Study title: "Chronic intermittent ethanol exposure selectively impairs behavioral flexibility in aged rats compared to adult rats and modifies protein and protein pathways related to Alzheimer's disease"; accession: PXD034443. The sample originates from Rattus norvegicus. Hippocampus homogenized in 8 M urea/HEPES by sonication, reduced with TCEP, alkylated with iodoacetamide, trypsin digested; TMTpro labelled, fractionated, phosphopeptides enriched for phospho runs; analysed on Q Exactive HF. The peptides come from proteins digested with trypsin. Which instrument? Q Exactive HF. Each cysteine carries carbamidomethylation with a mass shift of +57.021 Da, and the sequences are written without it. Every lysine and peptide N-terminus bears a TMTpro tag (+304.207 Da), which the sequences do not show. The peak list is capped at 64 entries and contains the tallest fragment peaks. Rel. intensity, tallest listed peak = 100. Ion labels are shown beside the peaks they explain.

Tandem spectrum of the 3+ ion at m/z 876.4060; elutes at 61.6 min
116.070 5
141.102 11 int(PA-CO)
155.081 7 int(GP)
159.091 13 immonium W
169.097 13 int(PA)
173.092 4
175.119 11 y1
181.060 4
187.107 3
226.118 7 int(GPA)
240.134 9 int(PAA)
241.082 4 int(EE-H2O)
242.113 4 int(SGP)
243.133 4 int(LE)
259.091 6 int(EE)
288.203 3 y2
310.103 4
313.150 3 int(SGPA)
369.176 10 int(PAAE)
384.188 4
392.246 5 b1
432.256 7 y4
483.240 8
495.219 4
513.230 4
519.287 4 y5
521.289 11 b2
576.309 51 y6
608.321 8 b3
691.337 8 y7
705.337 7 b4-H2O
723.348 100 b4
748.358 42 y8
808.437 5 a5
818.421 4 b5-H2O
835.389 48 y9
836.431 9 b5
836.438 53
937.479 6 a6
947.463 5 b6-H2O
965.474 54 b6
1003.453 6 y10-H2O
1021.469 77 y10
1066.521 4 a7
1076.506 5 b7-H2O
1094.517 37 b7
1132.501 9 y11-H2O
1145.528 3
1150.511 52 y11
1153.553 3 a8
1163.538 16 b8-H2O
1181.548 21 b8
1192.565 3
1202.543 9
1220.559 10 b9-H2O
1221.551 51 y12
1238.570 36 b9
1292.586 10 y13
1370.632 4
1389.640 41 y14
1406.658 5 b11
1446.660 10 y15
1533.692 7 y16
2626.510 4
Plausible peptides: {"SESDLEESGPAAEWSGDGSGSLR": "firm, 99%"}
Modifications: only the fixed ones
Monoisotopic mass: 2626.1955 Da
Precursor mass error: +0.2 ppm
Intensity explained: 88%
Bonds covered: 21 of 22
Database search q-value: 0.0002
Protein's organism: Rattus norvegicus
Order taken from the database: G20-S21